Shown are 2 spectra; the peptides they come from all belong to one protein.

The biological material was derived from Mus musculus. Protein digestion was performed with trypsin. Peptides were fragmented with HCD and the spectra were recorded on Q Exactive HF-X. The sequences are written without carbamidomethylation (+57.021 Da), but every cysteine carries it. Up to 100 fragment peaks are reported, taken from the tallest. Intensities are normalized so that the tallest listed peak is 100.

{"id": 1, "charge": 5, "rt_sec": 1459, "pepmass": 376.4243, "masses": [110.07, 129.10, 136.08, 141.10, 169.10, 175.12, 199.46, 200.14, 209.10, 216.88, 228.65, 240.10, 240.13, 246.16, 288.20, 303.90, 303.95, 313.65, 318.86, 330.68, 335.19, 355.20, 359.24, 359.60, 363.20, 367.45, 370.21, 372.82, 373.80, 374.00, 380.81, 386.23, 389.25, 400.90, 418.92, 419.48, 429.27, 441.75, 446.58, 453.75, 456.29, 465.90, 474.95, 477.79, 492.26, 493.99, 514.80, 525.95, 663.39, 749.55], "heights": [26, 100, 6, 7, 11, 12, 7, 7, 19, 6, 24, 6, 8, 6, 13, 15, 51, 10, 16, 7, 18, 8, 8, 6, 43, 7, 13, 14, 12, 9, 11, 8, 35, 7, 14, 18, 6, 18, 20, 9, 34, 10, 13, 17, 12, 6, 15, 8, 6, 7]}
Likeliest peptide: QQAKPAATKPATTKPLAR
Confidence in the match: 99%
Ions assigned:
ion	m/z
y1	175.12
y2	246.16
y3	359.24
y4	456.29
y4²⁺	228.65
y8²⁺	429.27
y9²⁺	477.79
y9³⁺	318.86
y12³⁺	418.92
y13²⁺	663.39
y14³⁺	474.95
b2-NH3	240.10
p-H2O⁵⁺	372.82
int(PAA)	240.13

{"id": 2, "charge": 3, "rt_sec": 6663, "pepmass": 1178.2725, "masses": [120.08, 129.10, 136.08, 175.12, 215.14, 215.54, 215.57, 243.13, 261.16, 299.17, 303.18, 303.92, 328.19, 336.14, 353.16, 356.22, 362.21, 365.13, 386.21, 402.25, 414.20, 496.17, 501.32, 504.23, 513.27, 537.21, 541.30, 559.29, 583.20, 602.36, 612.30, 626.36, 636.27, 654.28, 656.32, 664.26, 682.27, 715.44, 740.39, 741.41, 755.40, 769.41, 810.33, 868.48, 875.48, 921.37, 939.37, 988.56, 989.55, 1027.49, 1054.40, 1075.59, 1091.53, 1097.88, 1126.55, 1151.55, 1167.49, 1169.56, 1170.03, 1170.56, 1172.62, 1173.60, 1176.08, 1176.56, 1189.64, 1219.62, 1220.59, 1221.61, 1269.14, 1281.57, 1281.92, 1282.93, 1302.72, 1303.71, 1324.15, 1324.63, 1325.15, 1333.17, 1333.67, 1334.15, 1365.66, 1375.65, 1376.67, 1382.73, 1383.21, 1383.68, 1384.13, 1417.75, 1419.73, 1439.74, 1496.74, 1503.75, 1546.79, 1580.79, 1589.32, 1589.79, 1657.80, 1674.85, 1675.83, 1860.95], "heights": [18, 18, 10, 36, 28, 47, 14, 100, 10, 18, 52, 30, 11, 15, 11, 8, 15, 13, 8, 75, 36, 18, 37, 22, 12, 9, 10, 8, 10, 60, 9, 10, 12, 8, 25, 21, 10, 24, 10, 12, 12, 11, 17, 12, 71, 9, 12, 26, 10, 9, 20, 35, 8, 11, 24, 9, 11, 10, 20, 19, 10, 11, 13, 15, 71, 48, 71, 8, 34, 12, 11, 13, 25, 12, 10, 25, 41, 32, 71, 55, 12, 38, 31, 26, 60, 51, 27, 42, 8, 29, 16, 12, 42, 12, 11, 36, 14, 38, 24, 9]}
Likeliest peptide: LEIGQDLVQVSVAQYADTVKPEFYLNSYTNK
Confidence in the match: 99%
Ions assigned:
ion	m/z
y2	261.16
y3	362.21
y5	612.30
y11	1375.65
y12	1503.75
y19²⁺	1126.55
y20²⁺	1176.08
y21²⁺	1219.62
y22²⁺	1269.14
y23²⁺	1333.17
y26²⁺	1496.74
y28²⁺	1589.32
b2	243.13
b3	356.22
b5	541.30
b6	656.32
b7	769.41
b8	868.48
y1-H2O	129.10
y23-H2O²⁺	1324.15
y23-NH3²⁺	1324.63
y28-NH3²⁺	1580.79
a2	215.14
a7	741.41
int(IGQ)	299.17
int(DLV)	328.19
int(SVAQ)	386.21
int(IGQD)	414.20
imm(F)	120.08
imm(Y)	136.08
y23²⁺ 13C	1333.67
Probably co-isolated: MGFCSVQEDINSLCLTVVQR/2 at m/z 1178.55, with y1 175.12, y2 303.18, b3 336.14, y3 402.25, b4 496.17, y4 501.32, b5 583.20, y5 602.36, b6 682.27, y6 715.44, b7 810.33, y7 875.48, b8 939.37, y8 988.56, b9 1054.40, y9 1075.59, b10 1167.49, y10 1189.64, y11 1302.72, y12 1417.75, y13 1546.79, y14 1674.85, y16 1860.95

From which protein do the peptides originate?
Collagen alpha-3(VI) chain (Col6a3, E9PWQ3).